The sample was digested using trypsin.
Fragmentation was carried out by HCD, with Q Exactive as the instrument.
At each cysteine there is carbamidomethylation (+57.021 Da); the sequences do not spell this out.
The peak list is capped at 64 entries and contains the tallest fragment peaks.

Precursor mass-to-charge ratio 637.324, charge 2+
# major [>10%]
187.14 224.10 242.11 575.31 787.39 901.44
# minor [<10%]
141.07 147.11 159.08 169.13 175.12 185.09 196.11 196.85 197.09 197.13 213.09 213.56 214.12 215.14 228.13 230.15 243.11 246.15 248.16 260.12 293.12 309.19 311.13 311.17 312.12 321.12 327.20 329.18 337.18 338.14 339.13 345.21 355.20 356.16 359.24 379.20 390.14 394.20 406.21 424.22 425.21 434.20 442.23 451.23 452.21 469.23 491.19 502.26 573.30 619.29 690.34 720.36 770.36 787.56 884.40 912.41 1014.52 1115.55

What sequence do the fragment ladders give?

Neutral precursor mass: 1272.633 Da, from m/z 637.324 at charge 2+.

Stepping through the y ions from the C-terminus, beginning from water plus a proton (19.018):
y1 175.12: +156.10 = R
y2 246.15: +71.03 = A
y3 359.24: +113.09 = L/I
y5 575.31: +216.07 = a gap, perhaps D + T, or E + S
y6 690.34: +115.03 = D
y7 787.39: +97.05 = P
y8 901.44: +114.05 = N
y9 1014.52: +113.08 = L/I
Interval from the last y ion to the full peptide (MH+): 259.12 = a gap, perhaps K + M

b ladder (N-terminus first), start = proton (1.007):
b2 159.08: +158.07 = a gap, perhaps A + S, or G + T
b3 260.12: +101.04 = T

Reading, N- to C-terminus: <158.07>TLNPD<216.07>LAR (unresolved stretches are given as masses). L = Leu or Ile.

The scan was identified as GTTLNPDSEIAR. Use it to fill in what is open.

GT weighs 158.069, for the gap of 158.07.
SE weighs 216.075, for the gap of 216.07.
The whole peptide comes to 1272.631 Da, against 1272.633 measured.

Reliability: very strong
Peak assignments:
b2-H2O	141.07
b2	159.08
y1	175.12
internal PD-CO	185.09
internal TL-CO	187.14
internal TL-H2O	197.13
internal PD	213.09
internal TL	215.14
internal LN	228.13
b3-H2O	242.11
y2	246.15
b3	260.12
internal TLN-H2O	311.17
internal TLN	329.18
b4-H2O	355.20
y3	359.24
y7++	394.20
y8++	451.23
b5-H2O	469.23
y5	575.31
y6	690.34
y7-NH3	770.36
y7	787.39
y8-NH3	884.40
y8	901.44
y9	1014.52